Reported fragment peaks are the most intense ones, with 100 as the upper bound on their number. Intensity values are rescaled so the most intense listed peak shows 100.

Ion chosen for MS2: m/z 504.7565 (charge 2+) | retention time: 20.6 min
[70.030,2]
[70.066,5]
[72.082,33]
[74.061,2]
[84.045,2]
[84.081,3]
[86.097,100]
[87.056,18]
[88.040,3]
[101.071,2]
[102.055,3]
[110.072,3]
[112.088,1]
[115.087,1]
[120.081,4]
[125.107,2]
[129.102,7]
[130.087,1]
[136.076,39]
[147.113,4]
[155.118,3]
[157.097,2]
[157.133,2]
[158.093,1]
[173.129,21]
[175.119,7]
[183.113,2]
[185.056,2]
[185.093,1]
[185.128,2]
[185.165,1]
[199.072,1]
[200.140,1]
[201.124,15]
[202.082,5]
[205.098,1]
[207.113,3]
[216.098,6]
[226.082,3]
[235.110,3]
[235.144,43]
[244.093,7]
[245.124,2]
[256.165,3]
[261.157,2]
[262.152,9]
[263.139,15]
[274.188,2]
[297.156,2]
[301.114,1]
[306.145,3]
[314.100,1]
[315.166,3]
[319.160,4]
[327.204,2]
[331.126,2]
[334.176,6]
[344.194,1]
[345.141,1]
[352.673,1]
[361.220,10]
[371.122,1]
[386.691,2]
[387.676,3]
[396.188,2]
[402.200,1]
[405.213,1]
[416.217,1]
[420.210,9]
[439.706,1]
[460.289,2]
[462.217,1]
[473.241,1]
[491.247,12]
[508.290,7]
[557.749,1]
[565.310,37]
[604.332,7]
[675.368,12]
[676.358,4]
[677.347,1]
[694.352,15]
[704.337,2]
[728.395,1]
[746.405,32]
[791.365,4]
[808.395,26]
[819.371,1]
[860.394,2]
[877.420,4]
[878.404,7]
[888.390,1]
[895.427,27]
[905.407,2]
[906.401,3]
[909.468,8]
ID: LSNEGFVSR, fairly confident
Elemental formula: C43H69N13O15 | Error: -5.1 ppm | Protein: Valine--tRNA ligase (valS, Q7MZ25) | Location: 924-932 | Organism: Photorhabdus laumondii | Neutral mass: 1007.498 Da | Residues the ladder does not order: none
Annotated peaks:
175.119 → y1
262.152 → y2
361.220 → y3
508.290 → y4
565.310 → y5
694.352 → y6
808.395 → y7
895.427 → y8
201.124 → b2
315.166 → b3
158.093 → y1-17
245.124 → y2-17
344.194 → y3-17
791.365 → y7-17
396.188 → y7-17^2+
877.420 → y8-18
878.404 → y8-17
439.706 → y8-17^2+
183.113 → b2-18
297.156 → b3-18
173.129 → a2
202.082 → internal-SN
205.098 → internal-GF
216.098 → internal-NE-28
226.082 → internal-NE-18
244.093 → internal-NE
301.114 → internal-NEG
331.126 → internal-SNE
72.082 → imm. V
84.045 → imm. E-18
86.097 → imm. L/I
87.056 → imm. N
102.055 → imm. E
112.088 → imm. R-17
120.081 → imm. F
Probable second peptide in the scan: VYAAIATGDK, 2+, precursor 504.77. Ions: y1 147.113, b2 263.139, y3 319.160, b3 334.176, b4 405.213, y4 420.210, y5 491.247, y6 604.332, y7 675.368, y8 746.405, y9 909.468

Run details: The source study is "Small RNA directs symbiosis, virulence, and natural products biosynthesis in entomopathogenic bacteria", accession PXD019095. Biological source: Photorhabdus laumondii. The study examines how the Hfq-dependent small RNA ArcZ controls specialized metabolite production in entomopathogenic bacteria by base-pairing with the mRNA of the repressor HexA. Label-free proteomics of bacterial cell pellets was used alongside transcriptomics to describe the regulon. The sample was digested using trypsin. The measurements were made on Q Exactive.